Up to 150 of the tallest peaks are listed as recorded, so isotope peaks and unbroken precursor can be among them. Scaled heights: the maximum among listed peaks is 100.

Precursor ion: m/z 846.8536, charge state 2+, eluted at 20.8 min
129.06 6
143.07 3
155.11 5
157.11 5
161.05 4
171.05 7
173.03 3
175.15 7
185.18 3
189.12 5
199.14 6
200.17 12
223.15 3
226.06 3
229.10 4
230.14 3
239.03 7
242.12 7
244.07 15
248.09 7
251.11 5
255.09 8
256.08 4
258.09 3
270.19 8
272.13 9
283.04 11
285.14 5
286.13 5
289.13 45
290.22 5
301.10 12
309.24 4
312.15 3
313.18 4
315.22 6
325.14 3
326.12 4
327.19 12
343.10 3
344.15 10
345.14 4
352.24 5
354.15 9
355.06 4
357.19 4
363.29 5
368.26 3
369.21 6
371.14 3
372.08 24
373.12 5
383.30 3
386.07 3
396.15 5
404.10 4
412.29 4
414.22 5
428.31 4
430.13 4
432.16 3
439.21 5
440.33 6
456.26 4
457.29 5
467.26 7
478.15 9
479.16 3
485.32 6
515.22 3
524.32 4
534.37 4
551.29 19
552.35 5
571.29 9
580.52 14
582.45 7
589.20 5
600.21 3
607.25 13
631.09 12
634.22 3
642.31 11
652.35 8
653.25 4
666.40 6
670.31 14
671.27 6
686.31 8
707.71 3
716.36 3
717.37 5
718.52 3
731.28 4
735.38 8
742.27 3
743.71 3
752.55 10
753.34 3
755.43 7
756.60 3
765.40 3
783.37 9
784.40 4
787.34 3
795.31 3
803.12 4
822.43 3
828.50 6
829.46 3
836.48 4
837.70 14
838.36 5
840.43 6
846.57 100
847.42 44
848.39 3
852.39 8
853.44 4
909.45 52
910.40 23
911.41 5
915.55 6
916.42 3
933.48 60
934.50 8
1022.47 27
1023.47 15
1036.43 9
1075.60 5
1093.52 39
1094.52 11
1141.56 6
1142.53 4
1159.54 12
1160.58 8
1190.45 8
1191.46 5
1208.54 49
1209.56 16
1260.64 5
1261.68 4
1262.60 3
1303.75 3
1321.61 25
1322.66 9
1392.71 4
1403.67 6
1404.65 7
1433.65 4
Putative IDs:
1) GDAGALDGCPTQEDDTK [99%]
Chemical formula: C66H105N19O31S | Theoretical neutral mass: 1691.6945 Da | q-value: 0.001 | Protein: AHNAK nucleoprotein 2 (Ahnak2, A0A7N9VR94) | Residues: 342-358 | Species: Mus musculus
Assignments:
248.09,y2
363.29,y3
478.15,y4
607.25,y5
735.38,y6
836.48,y7
933.48,y8
1036.43,y9
1093.52,y10
1208.54,y11
1321.61,y12
1392.71,y13
173.03,b2
244.07,b3
301.10,b4
372.08,b5
485.32,b6
600.21,b7
129.06,y1-H2O
1190.45,y11-H2O
155.11,b2-H2O
226.06,b3-H2O
283.04,b4-H2O
354.15,b5-H2O
467.26,b6-H2O
742.27,b9-H2O
344.15,a5
457.29,a6
373.12,b5 isotope
479.16,y4 isotope
934.50,y8 isotope
1094.52,y10 isotope
1209.56,y11 isotope
1322.66,y12 isotope

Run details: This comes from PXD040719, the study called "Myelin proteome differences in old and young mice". Sampled organism(s): Mus musculus. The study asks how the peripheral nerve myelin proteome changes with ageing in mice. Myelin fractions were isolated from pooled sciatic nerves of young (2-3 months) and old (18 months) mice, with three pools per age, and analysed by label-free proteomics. Conditions of this sample: strain: C57BL/6J; material: sciatic nerve myelin fraction (pooled nerves); extract: myelin isolated by sucrose gradient ultracentrifugation. Enzyme: trypsin. Note that the data were acquired on Orbitrap Fusion Lumos with HCD fragmentation. The fragment scans are low resolution (about ±0.5 m/z).